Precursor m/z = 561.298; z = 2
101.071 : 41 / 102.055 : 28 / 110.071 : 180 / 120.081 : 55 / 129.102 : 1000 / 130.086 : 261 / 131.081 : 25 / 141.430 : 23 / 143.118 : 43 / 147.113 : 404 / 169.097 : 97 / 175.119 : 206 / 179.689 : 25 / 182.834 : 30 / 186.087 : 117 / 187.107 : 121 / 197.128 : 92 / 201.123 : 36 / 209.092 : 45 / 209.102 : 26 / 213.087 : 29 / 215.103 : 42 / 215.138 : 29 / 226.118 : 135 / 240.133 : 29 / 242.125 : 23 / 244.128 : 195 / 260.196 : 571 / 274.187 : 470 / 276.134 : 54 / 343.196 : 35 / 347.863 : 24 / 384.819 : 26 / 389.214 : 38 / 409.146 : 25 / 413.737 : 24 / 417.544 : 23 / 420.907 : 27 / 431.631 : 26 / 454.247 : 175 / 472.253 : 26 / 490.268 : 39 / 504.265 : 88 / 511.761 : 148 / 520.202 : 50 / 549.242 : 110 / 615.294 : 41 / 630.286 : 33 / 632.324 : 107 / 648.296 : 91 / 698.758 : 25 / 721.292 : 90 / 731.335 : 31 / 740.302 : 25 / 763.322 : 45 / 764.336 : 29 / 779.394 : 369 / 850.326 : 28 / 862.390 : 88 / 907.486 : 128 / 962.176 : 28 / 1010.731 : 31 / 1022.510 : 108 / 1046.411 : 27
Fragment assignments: 147.113 -> y1 +K; 260.196 -> y2 +I; 504.265 -> y4 +ED; 632.324 -> y5 +Q; 779.394 -> y6 +F; 907.486 -> y7 +K; 454.247 -> y7 2+; 1022.510 -> y8 +D; 511.761 -> y8 2+; 215.103 -> b2 +VD; 343.196 -> b3 +K; 490.268 -> b4 +F; 862.390 -> b7 +QED; 129.102 -> y1-H2O; 130.086 -> y1-NH3; 615.294 -> y5-NH3; 472.253 -> b4-H2O; 187.107 -> a2; 244.128 -> internal-DK; 276.134 -> internal-FQ; 520.202 -> internal-FQED; 101.071 -> immonium Q; 102.055 -> immonium E; 120.081 -> immonium F
Putative peptide: VDKFQEDIK
Certainty: 99%
Next best: none close
Modified residues: none; Chemical formula: C50H80N12O17; Monoisotopic mass: 1120.5764 Da; Backbone bonds with an ion: 7 of 8; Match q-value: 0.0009; Measured neutral mass: 1120.581 Da

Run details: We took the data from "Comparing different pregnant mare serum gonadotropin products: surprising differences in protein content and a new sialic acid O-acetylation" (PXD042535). The sample was prepared from Equus caballus. The study compares the protein composition and the site-specific N-glycosylation of four commercial pregnant mare serum gonadotropin (equine chorionic gonadotropin) products by proteomics. Each product is one run, analysed for protein identification and glycopeptides. The peptides come from proteins digested with trypsin. Instrument = Q Exactive.